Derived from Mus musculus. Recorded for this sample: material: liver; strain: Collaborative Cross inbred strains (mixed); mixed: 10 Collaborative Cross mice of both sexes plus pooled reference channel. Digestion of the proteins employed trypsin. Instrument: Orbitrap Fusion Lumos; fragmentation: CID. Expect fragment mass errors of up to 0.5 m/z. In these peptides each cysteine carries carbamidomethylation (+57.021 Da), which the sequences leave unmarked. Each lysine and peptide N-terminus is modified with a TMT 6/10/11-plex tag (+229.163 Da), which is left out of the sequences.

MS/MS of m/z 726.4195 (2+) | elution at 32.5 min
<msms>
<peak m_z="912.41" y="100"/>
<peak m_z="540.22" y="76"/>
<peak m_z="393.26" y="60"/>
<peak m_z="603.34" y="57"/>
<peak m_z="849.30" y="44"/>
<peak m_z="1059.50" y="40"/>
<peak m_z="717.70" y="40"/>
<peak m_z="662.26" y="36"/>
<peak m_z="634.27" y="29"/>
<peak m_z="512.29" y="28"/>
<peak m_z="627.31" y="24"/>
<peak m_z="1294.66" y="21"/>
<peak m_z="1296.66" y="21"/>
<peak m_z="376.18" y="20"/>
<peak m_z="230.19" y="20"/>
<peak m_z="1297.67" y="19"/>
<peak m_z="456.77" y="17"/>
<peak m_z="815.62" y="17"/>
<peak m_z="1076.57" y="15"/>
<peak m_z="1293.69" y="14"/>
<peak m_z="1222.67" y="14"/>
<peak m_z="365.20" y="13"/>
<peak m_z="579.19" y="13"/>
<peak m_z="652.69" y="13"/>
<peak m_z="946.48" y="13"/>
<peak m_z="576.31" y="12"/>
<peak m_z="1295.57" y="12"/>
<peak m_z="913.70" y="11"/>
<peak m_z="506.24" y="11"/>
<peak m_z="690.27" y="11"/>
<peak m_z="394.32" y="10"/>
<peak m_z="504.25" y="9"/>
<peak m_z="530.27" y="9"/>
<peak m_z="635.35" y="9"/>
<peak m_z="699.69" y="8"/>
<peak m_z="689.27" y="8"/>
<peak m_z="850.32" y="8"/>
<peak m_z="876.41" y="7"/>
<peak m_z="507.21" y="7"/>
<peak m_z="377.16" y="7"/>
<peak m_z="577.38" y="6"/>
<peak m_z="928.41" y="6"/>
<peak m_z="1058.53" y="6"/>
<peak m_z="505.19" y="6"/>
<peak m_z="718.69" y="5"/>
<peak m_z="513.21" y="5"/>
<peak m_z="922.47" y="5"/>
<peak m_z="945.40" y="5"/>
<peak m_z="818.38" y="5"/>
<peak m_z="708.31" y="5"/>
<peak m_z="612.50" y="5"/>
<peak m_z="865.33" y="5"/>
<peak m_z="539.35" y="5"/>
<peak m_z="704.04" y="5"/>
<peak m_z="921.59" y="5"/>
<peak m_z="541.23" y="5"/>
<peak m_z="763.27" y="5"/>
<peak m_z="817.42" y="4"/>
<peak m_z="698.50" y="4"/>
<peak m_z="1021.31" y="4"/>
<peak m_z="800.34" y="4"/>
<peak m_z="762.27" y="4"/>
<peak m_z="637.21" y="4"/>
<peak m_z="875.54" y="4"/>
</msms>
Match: YFPPDVQK 0.99
Modifications: only the fixed ones | Precursor error: +1.3 ppm | Matched intensity: 57% | From protein: Urocanate hydratase (Uroc1, Q8VC12) | Location: 51-58 | Precursor neutral mass: 1450.824 Da | Residues the ladder does not order: P4-D5
Interpreted peaks: a1 = 365.20 | y1 = 376.18 | y1 isotope = 377.16 | b1 = 393.26 | b1 isotope = 394.32 | y6^2 = 456.77 | y2 = 504.25 | a2 = 512.29 | y7^2 = 530.27 | b2 = 540.22 | b2 isotope = 541.23 | y3 = 603.34 | b3 = 637.21 | precursor-H2O^2 = 717.70 | y5 = 815.62 | b5 = 849.30 | b5 isotope = 850.32 | y6 = 912.41 | b7-H2O = 1058.53 | y7 = 1059.50 | b7 = 1076.57